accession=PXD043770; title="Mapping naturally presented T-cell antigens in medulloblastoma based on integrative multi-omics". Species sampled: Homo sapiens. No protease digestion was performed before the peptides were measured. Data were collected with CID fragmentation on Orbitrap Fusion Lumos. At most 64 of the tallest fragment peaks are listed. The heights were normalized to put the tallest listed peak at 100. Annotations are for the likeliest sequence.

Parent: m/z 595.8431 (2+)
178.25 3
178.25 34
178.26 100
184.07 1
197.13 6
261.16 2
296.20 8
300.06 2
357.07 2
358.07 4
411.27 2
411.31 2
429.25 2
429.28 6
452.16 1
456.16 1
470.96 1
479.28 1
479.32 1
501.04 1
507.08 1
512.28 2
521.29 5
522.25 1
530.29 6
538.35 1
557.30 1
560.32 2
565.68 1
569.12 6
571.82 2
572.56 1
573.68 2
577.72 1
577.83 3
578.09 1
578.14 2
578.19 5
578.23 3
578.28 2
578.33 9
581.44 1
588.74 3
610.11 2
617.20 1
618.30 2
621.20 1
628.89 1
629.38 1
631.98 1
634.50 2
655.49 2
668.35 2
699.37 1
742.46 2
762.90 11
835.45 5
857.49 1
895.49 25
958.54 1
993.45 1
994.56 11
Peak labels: y8 = 895.49 | y9 = 994.56 | b3 = 296.20 | b10++ = 530.29 | b2 = 197.13 | b10-H2O++ = 521.29 | b7 = 742.46 | b8++ = 429.25 | b6 = 629.38 | y6 = 699.37 | b9 = 958.54 | b8 = 857.49
Match: PVVPVHLDTTI [high]
Modifications: none | Chemical formula: C55H91N13O16 | Precursor error: +0.8 ppm | Bond coverage: 8 of 10 | Source protein: Eosinophil cationic protein (RNASE3, P12724) | Neutral mass: 1189.672 Da